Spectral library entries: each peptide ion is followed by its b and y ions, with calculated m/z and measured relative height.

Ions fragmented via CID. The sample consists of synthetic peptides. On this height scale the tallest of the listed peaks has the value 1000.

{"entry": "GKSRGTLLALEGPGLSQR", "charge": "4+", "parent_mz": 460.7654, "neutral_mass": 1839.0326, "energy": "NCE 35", "mz": [152.092, 175.119, 186.124, 195.608, 196.447, 215.132, 234.142, 252.150, 271.836, 280.661, 294.167, 295.515, 303.178, 329.188, 333.210, 350.709, 357.698, 376.224, 390.210, 395.231, 422.220, 427.582, 442.769, 446.589, 478.762, 484.284, 486.278, 499.311, 503.294, 513.295, 523.302, 552.313, 555.981, 560.315, 563.833, 570.822, 587.326, 592.343, 595.011, 627.364, 657.368, 669.380, 677.888, 700.410, 706.399, 714.389, 725.922, 769.438, 813.494, 843.432, 884.531, 1183.679], "intensity": [2, 25, 7, 32, 1, 8, 2, 62, 1, 4, 35, 7, 83, 856, 28, 37, 546, 143, 767, 320, 73, 91, 120, 376, 120, 781, 22, 394, 240, 269, 20, 6, 30, 219, 913, 366, 51, 1000, 13, 101, 149, 522, 3, 18, 1, 75, 69, 2, 5, 7, 4, 1], "ann": ["y_2²⁺", "y_1", "b_2", "y_3²⁺", "b_6³⁺", "b_4²⁺", "b_7³⁺", "y_4²⁺", "b_8³⁺", "y_5²⁺", "b_6²⁺", "b_9³⁺", "y_2", "y_6²⁺", "b_10³⁺", "b_7²⁺", "y_7²⁺", "b_11³⁺", "y_3", "b_12³⁺", "y_8²⁺", "b_13³⁺", "b_9²⁺", "b_14³⁺", "y_9²⁺", "b_15³⁺", "b_5", "b_10²⁺", "y_4", "b_16³⁺", "y_15³⁺", "y_16³⁺", "b_17³⁺", "y_5", "b_11²⁺", "y_11²⁺", "b_6", "b_12²⁺", "y_17³⁺", "y_12²⁺", "y_6", "b_14²⁺", "y_13²⁺", "b_7", "y_14²⁺", "y_7", "b_15²⁺", "b_16²⁺", "b_8", "y_8", "b_9", "b_12"]}

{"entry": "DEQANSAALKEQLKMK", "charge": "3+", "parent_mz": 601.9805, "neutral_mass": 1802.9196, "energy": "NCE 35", "mz": [245.077, 260.170, 278.153, 324.199, 373.135, 406.248, 444.173, 452.768, 509.310, 514.754, 519.332, 544.828, 558.215, 579.275, 580.347, 623.863, 643.305, 645.247, 647.391, 680.884, 716.285, 716.403, 763.894, 776.433, 780.432, 829.414, 900.406, 904.528, 1017.612, 1028.501, 1088.650, 1157.543, 1159.687, 1246.719, 1285.602, 1398.686], "intensity": [122, 13, 11, 2, 52, 8, 45, 24, 56, 170, 27, 243, 198, 37, 45, 43, 9, 11, 9, 319, 818, 818, 27, 13, 1000, 31, 8, 7, 3, 3, 3, 1, 1, 1, 1, 1], "ann": ["b_2", "y_4²⁺", "y_2", "y_5²⁺", "b_3", "y_3", "b_4", "y_7²⁺", "y_8²⁺", "b_10²⁺", "y_4", "y_9²⁺", "b_5", "b_11²⁺", "y_10²⁺", "y_11²⁺", "b_12²⁺", "b_6", "y_5", "y_12²⁺", "b_7", "y_13²⁺", "b_14²⁺", "y_6", "y_14²⁺", "b_15²⁺", "b_9", "y_7", "y_8", "b_10", "y_9", "b_11", "y_10", "y_11", "b_12", "b_13"]}

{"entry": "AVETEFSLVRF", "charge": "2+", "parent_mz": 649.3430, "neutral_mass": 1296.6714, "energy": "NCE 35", "mz": [300.155, 322.187, 401.203, 421.256, 449.245, 499.769, 530.246, 534.340, 564.290, 566.803, 613.824, 621.372, 677.314, 764.346, 768.440, 877.430, 897.483, 976.499, 998.531, 1127.573, 1132.600], "intensity": [16, 210, 16, 96, 1, 3, 78, 54, 46, 1000, 5, 84, 47, 32, 178, 50, 34, 179, 59, 41, 59], "ann": ["b_3", "y_2", "b_4", "y_3", "y_7²⁺", "y_8²⁺", "b_5", "y_4", "y_9²⁺", "b_10²⁺", "y_10²⁺", "y_5", "b_6", "b_7", "y_6", "b_8", "y_7", "b_9", "y_8", "y_9", "b_10"]}

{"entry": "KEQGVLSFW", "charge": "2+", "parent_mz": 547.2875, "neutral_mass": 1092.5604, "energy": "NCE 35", "mz": [205.097, 222.116, 258.145, 328.192, 352.166, 386.203, 439.198, 443.225, 445.243, 542.293, 552.282, 651.350, 655.377, 708.372, 742.409, 836.430, 889.478, 965.473], "intensity": [629, 17, 87, 6, 1000, 89, 491, 44, 53, 507, 19, 25, 786, 87, 464, 70, 954, 9], "ann": ["y_1", "b_4²⁺", "b_2", "b_6²⁺", "y_2", "b_3", "y_3", "b_4", "b_8²⁺", "b_5", "y_4", "y_5", "b_6", "y_6", "b_7", "y_7", "b_8", "y_8"]}

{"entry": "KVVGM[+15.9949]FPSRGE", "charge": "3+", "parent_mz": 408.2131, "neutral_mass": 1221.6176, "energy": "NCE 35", "mz": [148.060, 164.123, 181.095, 205.082, 224.611, 228.171, 266.152, 273.138, 327.239, 339.686, 346.672, 361.183, 384.261, 388.212, 420.189, 431.728, 448.215, 448.700, 498.234, 509.779, 531.296, 545.268, 547.769, 678.364, 692.336, 839.372, 862.449, 896.393], "intensity": [14, 1, 1, 13, 1, 14, 185, 643, 40, 237, 119, 8, 66, 46, 5, 7, 161, 161, 42, 15, 599, 1000, 77, 242, 66, 1, 1, 2], "ann": ["y_1", "b_3²⁺", "y_3²⁺", "y_2", "y_4²⁺", "b_2", "b_5²⁺", "y_5²⁺", "b_3", "b_6²⁺", "y_6²⁺", "y_3", "b_4", "b_7²⁺", "y_7²⁺", "b_8²⁺", "y_4", "y_8²⁺", "y_9²⁺", "b_9²⁺", "b_5", "y_5", "y_10²⁺", "b_6", "y_6", "y_7", "b_8", "y_8"]}

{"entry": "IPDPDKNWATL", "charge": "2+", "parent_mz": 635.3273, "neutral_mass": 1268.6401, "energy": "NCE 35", "mz": [211.144, 233.150, 304.187, 326.171, 390.698, 423.224, 424.219, 472.745, 483.738, 490.266, 519.256, 530.259, 538.251, 569.780, 578.785, 604.309, 666.346, 732.404, 780.389, 847.431, 944.484, 966.468, 1037.505, 1059.510, 1138.553, 1156.563], "intensity": [42, 191, 17, 214, 9, 27, 13, 146, 24, 18, 95, 60, 103, 607, 1000, 117, 56, 40, 13, 18, 458, 81, 420, 149, 31, 24], "ann": ["b_2", "y_2", "y_3", "b_3", "b_7²⁺", "b_4", "y_7²⁺", "y_8²⁺", "b_8²⁺", "y_4", "b_9²⁺", "y_9²⁺", "b_5", "b_10²⁺", "y_10²⁺", "y_5", "b_6", "y_6", "b_7", "y_7", "y_8", "b_8", "b_9", "y_9", "b_10", "y_10"]}

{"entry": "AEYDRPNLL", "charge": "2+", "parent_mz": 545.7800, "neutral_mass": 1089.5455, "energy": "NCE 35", "mz": [201.087, 245.186, 318.143, 359.229, 364.150, 364.208, 366.669, 423.691, 445.740, 456.282, 479.177, 480.233, 510.261, 612.383, 635.278, 727.410, 732.331, 846.374, 890.473, 959.458, 1019.516], "intensity": [131, 29, 3, 13, 29, 29, 3, 20, 104, 138, 33, 1000, 71, 52, 162, 121, 7, 55, 457, 73, 2], "ann": ["b_2", "y_2", "b_5²⁺", "y_3", "b_3", "y_6²⁺", "b_6²⁺", "b_7²⁺", "y_7²⁺", "y_4", "b_4", "b_8²⁺", "y_8²⁺", "y_5", "b_5", "y_6", "b_6", "b_7", "y_7", "b_8", "y_8"]}

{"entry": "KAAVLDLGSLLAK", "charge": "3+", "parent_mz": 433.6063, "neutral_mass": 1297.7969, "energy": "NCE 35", "mz": [136.092, 147.113, 166.121, 185.626, 200.139, 218.150, 222.663, 242.168, 266.179, 271.176, 294.689, 299.682, 331.234, 351.231, 356.224, 370.245, 384.734, 408.745, 428.250, 444.318, 465.287, 483.329, 484.792, 531.350, 541.334, 550.340, 576.853, 585.858, 588.372, 598.356, 701.456, 711.440, 768.461, 816.483, 855.493, 929.567, 968.578, 1081.662], "intensity": [1, 25, 1, 1, 12, 72, 19, 38, 31, 6, 74, 118, 110, 349, 493, 167, 135, 154, 1, 106, 22, 176, 94, 217, 135, 3, 110, 3, 1000, 887, 76, 50, 12, 29, 6, 1, 8, 1], "ann": ["b_3²⁺", "y_1", "y_3²⁺", "b_4²⁺", "b_2", "y_2", "y_4²⁺", "b_5²⁺", "y_5²⁺", "b_3", "y_6²⁺", "b_6²⁺", "y_3", "y_7²⁺", "b_7²⁺", "b_4", "b_8²⁺", "y_8²⁺", "b_9²⁺", "y_4", "y_9²⁺", "b_5", "b_10²⁺", "y_5", "b_11²⁺", "y_11²⁺", "b_12²⁺", "y_12²⁺", "y_6", "b_6", "y_7", "b_7", "b_8", "y_8", "b_9", "y_9", "b_10", "b_11"]}

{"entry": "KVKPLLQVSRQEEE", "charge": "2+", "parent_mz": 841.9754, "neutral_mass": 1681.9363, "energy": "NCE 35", "mz": [277.103, 356.266, 404.276, 406.146, 438.707, 453.318, 497.326, 534.204, 559.278, 566.402, 575.377, 639.406, 664.346, 679.487, 690.305, 703.928, 728.394, 768.449, 777.337, 777.928, 807.545, 876.406, 906.614, 993.646, 1004.464, 1117.548, 1149.747, 1230.632, 1277.805, 1327.685, 1406.848, 1455.780, 1535.890, 1554.849], "intensity": [3, 70, 1, 3, 5, 11, 1, 15, 2, 27, 11, 42, 62, 80, 69, 134, 616, 520, 306, 306, 53, 139, 54, 23, 177, 138, 52, 57, 11, 1000, 17, 52, 1, 16], "ann": ["y_2", "b_3", "b_7²⁺", "y_3", "y_7²⁺", "b_4", "b_9²⁺", "y_4", "y_9²⁺", "b_5", "b_10²⁺", "b_11²⁺", "y_11²⁺", "b_6", "y_5", "b_12²⁺", "y_12²⁺", "b_13²⁺", "y_6", "y_13²⁺", "b_7", "y_7", "b_8", "b_9", "y_8", "y_9", "b_10", "y_10", "b_11", "y_11", "b_12", "y_12", "b_13", "y_13"]}

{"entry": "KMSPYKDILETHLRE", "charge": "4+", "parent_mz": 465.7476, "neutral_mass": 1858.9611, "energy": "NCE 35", "mz": [130.575, 148.060, 174.091, 185.440, 209.126, 219.122, 260.143, 262.136, 277.656, 284.142, 299.831, 304.149, 304.162, 328.180, 337.526, 347.175, 359.532, 368.197, 375.868, 392.701, 402.546, 417.246, 418.566, 425.710, 436.229, 444.228, 449.243, 472.921, 482.252, 505.272, 505.785, 519.610, 534.282, 538.794, 554.305, 563.299, 577.963, 603.315, 607.291, 627.346, 653.839, 655.352, 708.878, 722.369, 735.386, 757.404, 784.395, 800.920, 850.413, 897.479, 963.497, 1010.563, 1076.581, 1125.590], "intensity": [1, 27, 1, 6, 3, 22, 13, 4, 153, 2, 7, 38, 38, 1000, 8, 22, 19, 11, 13, 41, 1, 325, 168, 42, 5, 25, 246, 34, 39, 4, 483, 6, 475, 37, 160, 440, 914, 119, 71, 169, 6, 82, 31, 16, 16, 125, 61, 43, 4, 26, 5, 4, 6, 3], "ann": ["b_2²⁺", "y_1", "b_3²⁺", "y_4³⁺", "y_3²⁺", "y_5³⁺", "b_2", "y_6³⁺", "y_4²⁺", "b_7³⁺", "y_7³⁺", "b_5²⁺", "y_2", "y_5²⁺", "y_8³⁺", "b_3", "b_9³⁺", "b_6²⁺", "y_9³⁺", "y_6²⁺", "b_10³⁺", "y_3", "y_10³⁺", "b_7²⁺", "b_11³⁺", "b_4", "y_7²⁺", "y_11³⁺", "b_8²⁺", "y_12³⁺", "y_8²⁺", "b_13³⁺", "y_13³⁺", "b_9²⁺", "y_4", "y_9²⁺", "y_14³⁺", "b_10²⁺", "b_5", "y_10²⁺", "b_11²⁺", "y_5", "y_11²⁺", "b_12²⁺", "b_6", "y_12²⁺", "y_6", "y_13²⁺", "b_7", "y_7", "b_8", "y_8", "b_9", "y_9"]}

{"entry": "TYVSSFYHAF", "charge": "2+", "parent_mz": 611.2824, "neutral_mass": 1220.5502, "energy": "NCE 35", "mz": [237.123, 265.118, 364.187, 374.182, 386.177, 451.219, 479.227, 493.224, 528.743, 537.246, 538.251, 560.759, 684.314, 685.319, 771.346, 848.383, 858.378, 957.446, 985.441, 1056.479, 1120.510], "intensity": [48, 41, 21, 8, 1, 8, 34, 5, 1000, 21, 8, 3, 13, 9, 15, 4, 59, 99, 7, 14, 1], "ann": ["y_2", "b_2", "b_3", "y_3", "y_6²⁺", "b_4", "y_8²⁺", "b_8²⁺", "b_9²⁺", "y_4", "b_5", "y_9²⁺", "y_5", "b_6", "y_6", "b_7", "y_7", "y_8", "b_8", "b_9", "y_9"]}

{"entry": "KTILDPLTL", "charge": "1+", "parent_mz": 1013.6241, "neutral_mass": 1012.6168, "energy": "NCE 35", "mz": [343.234, 346.234, 443.286, 456.318, 558.313, 571.345, 668.398, 671.397, 781.482, 784.482, 882.529, 885.529], "intensity": [14, 2, 139, 38, 37, 1000, 16, 22, 243, 12, 447, 28], "ann": ["b_3", "y_3", "y_4", "b_4", "y_5", "b_5", "b_6", "y_6", "b_7", "y_7", "b_8", "y_8"]}

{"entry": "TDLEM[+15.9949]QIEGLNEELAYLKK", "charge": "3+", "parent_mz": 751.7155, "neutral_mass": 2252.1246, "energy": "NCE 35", "mz": [217.082, 275.208, 276.181, 330.166, 368.242, 388.292, 432.763, 459.209, 497.284, 551.355, 554.306, 606.244, 610.848, 622.392, 639.359, 703.880, 734.303, 735.476, 760.422, 824.451, 847.387, 864.519, 897.969, 962.490, 976.429, 993.562, 1019.032, 1033.451, 1054.017, 1076.546, 1107.604, 1146.535, 1220.688, 1260.578, 1277.710, 1389.620, 1406.753, 1518.663, 1519.837, 1631.747, 1647.895, 1702.784, 1794.931, 1865.847, 1978.931], "intensity": [20, 12, 9, 52, 11, 23, 7, 59, 8, 57, 65, 45, 22, 55, 147, 216, 78, 77, 88, 333, 59, 46, 1000, 1000, 39, 36, 730, 23, 5, 86, 48, 23, 6, 13, 33, 6, 14, 2, 8, 3, 1, 1, 1, 1, 1], "ann": ["b_2", "y_2", "y_4²⁺", "b_3", "y_6²⁺", "y_3", "y_7²⁺", "b_4", "y_8²⁺", "y_4", "y_9²⁺", "b_5", "y_10²⁺", "y_5", "y_11²⁺", "y_12²⁺", "b_6", "y_6", "y_13²⁺", "y_14²⁺", "b_7", "y_7", "y_15²⁺", "y_16²⁺", "b_8", "y_8", "y_17²⁺", "b_9", "b_18²⁺", "y_18²⁺", "y_9", "b_10", "y_10", "b_11", "y_11", "b_12", "y_12", "b_13", "y_13", "b_14", "y_14", "b_15", "y_15", "b_16", "b_17"]}